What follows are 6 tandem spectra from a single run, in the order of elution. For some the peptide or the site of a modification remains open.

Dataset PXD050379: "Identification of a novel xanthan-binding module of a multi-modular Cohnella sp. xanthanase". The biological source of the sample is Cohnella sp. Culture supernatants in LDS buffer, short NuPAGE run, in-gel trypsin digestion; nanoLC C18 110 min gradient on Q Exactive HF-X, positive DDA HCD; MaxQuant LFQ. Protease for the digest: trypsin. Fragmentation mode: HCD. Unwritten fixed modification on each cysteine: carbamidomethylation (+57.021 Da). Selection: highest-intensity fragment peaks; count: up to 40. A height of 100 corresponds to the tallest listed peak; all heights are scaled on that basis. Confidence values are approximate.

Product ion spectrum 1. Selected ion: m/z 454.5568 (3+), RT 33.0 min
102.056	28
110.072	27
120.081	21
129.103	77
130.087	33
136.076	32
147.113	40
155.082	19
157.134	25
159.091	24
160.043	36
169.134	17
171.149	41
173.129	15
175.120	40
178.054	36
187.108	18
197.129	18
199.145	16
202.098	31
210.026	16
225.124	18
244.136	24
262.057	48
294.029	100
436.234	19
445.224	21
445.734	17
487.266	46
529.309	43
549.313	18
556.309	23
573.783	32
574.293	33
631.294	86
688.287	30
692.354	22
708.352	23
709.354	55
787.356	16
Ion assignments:
631.294 y11++
129.103 y1-H2O
487.266 y4
147.113 y1
130.087 y1-NH3
574.293 y5
573.783 y10++
688.287 b6
244.136 y4++
159.091 Imm-W
187.108 a2
787.356 b7
Best match: VDDRSDVSPGWK with an M+1 precursor 0.99
Modifications: none | Bond coverage: 6 of 11 | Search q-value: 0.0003 | Residues whose order the peaks leave open: D3-D6, P9-W11

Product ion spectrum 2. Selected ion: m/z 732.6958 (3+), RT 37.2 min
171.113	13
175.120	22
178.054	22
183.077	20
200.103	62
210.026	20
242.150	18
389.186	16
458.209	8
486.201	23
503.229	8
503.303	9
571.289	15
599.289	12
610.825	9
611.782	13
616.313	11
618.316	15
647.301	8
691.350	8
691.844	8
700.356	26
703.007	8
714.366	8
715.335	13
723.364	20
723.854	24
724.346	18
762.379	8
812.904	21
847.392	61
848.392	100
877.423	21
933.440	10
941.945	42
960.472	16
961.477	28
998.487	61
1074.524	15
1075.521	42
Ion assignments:
200.103 b2
998.487 y16++
941.945 y15++
175.120 y1
812.904 y13++
877.423 y14++
183.077 b2-NH3
933.440 y15-NH3++
610.825 y9++
762.379 y12++
Best match: AQIEETTSDFDREKLQER with an M+1 precursor 0.90
Modifications: none | Bond coverage: 7 of 17 | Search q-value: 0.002 | Residues whose order the peaks leave open: A1-Q2, T7-D9, F10-E17

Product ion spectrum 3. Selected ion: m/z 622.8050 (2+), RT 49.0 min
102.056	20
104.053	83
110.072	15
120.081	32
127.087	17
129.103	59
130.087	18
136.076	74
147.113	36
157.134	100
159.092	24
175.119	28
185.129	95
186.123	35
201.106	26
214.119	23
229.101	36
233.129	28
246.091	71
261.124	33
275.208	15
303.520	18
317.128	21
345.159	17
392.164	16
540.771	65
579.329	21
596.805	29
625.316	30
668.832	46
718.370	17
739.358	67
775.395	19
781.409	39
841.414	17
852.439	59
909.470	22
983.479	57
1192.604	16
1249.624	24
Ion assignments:
104.053 Imm-M
136.076 Imm-Y
739.358 y6
540.771 y9++
852.439 y7
983.479 y8
261.124 b2
233.129 a2
175.119 y1
579.329 y5
392.164 b3
Best match: YPMICYGIAR with an M+1 precursor 0.99
Modifications: only the fixed ones | Bond coverage: 6 of 9 | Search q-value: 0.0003 | Residues whose order the peaks leave open: Y6-A9

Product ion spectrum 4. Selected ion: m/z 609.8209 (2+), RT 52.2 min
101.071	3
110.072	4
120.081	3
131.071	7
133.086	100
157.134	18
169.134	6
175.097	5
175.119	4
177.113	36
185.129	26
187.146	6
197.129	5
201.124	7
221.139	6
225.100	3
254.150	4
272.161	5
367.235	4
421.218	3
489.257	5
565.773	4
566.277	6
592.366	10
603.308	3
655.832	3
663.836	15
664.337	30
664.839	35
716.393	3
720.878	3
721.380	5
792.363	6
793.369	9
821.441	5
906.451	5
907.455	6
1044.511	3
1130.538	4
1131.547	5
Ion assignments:
175.119 y1
603.308 y5
716.393 y6
101.071 Imm-Q
Best match: MEQLIADLER with an M+1 precursor 0.45 / MTNRLEEIGR 0.20 / another sequence or form 0.35
More than one sequence is compatible with the scan.

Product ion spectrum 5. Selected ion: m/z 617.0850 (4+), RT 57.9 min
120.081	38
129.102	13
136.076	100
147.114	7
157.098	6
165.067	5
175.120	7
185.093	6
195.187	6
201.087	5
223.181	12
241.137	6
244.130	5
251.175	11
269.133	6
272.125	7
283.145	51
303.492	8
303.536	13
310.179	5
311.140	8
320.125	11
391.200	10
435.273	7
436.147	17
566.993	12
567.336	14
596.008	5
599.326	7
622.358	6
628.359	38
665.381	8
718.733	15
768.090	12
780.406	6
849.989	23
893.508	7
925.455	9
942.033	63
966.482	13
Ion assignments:
136.076 Imm-Y
942.033 y16++
283.145 a2
120.081 Imm-F
628.359 y16+++
849.989 y14++
718.733 y19+++
129.102 int GV-CO
566.993 y14+++
320.125 int FDG
311.140 b2
665.381 y5
893.508 y15++
272.125 int DGV
435.273 y3
175.120 y1
185.093 int PS
780.406 y6
157.098 int GV
596.008 y15+++
Best match: YFDGVPSPVKRPELVDMVIFR with an M+1 precursor 0.90
Modifications: none | Bond coverage: 8 of 20 | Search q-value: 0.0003 | Residues whose order the peaks leave open: Y1-F2, D3-V5, P8-V15, M17-V18, I19-F20

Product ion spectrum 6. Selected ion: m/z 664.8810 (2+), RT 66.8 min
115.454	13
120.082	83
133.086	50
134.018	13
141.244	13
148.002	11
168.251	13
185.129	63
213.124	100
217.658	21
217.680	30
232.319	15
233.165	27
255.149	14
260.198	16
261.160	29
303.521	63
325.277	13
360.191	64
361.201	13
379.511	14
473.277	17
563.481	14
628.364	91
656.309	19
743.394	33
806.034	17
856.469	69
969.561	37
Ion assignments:
213.124 b2
628.364 y6
120.082 Imm-F
856.469 y8
360.191 b3
185.129 a2
969.561 y9
743.394 y7
261.160 int LF
233.165 int LF-CO
473.277 b4
260.198 y2
Best match: [Acetyl]-GLFIIDPDGVLK 0.85 / another sequence or form 0.15
Modifications: acetylation on the N-terminus | Bond coverage: 6 of 11 | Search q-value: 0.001 | Residues whose order the peaks leave open: G1-L2, P7-V10, L11-K12